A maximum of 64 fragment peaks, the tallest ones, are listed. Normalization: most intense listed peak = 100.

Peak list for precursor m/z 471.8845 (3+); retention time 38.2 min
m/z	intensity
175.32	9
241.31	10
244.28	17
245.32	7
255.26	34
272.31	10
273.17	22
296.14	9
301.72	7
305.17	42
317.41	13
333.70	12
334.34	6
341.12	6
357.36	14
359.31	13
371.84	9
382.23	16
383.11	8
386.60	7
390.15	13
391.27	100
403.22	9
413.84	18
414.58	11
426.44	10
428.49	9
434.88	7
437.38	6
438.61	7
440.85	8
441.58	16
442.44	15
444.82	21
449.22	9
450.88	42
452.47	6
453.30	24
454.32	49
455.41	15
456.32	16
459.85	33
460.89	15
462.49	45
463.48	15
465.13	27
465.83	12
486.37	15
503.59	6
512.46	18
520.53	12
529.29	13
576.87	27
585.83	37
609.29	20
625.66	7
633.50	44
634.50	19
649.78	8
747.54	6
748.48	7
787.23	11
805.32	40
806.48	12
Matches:
#1 KM(ox)DAM(ox)GDFELPK (very strong)
Theoretical neutral mass: 1412.6316 Da; Cleavages seen: 7 of 11; From protein: Molecular chaperone HtpG (SAMN02745229_01475, A0A1M5YH52); Position in protein: 47-58; Residues whose order the peaks leave open: K1-D3, A4-M5, P11-K12
Labelled peaks: 244.28: y2; 305.17: b5²⁺; 317.41: y5²⁺; 333.70: b6²⁺; 357.36: y3; 382.23: b7-H2O²⁺; 391.27: b3 or b7²⁺; 403.22: y7²⁺; 486.37: y4; 512.46: y9²⁺; 529.29: b9²⁺; 576.87: b10-H2O²⁺; 585.83: b10²⁺; 609.29: b5; 633.50: y5; 748.48: y6

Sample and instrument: The protease here was trypsin. Fragmentation: CID. Expect fragment mass errors of up to 0.5 m/z.